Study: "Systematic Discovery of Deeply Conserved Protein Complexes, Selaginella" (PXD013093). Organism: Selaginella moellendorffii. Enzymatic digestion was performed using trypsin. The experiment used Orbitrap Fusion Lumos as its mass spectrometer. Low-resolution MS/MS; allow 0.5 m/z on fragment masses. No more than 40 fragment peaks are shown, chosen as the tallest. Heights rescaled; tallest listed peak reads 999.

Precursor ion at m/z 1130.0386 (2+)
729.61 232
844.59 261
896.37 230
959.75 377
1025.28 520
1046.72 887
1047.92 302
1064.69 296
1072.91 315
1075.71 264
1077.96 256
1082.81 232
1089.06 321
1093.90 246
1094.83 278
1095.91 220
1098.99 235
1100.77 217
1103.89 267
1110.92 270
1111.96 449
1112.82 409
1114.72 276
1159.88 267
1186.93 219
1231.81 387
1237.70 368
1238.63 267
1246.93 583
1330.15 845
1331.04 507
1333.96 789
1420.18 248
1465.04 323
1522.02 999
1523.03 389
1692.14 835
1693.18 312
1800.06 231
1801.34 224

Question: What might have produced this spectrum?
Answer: MSSYVGLGMSSLSDDGLVGVER
Match confidence: almost certain, 99%
Also possible: n/a

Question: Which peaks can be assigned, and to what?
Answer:
729.61  y7
844.59  y8
896.37  y18(2+)
959.75  y9
1046.72  y10
1064.69  y21(2+)
1082.81  b11-H2O
1100.77  b11
1159.88  y11
1246.93  y12
1333.96  y13
1465.04  y14
1522.02  y15
1523.03  y15 isotope
1692.14  y17
1693.18  y17 isotope
1800.06  b18

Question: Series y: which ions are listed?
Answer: y7, y8, y9, y10, y11, y12, y13, y14, y15, y17, y18 and y21.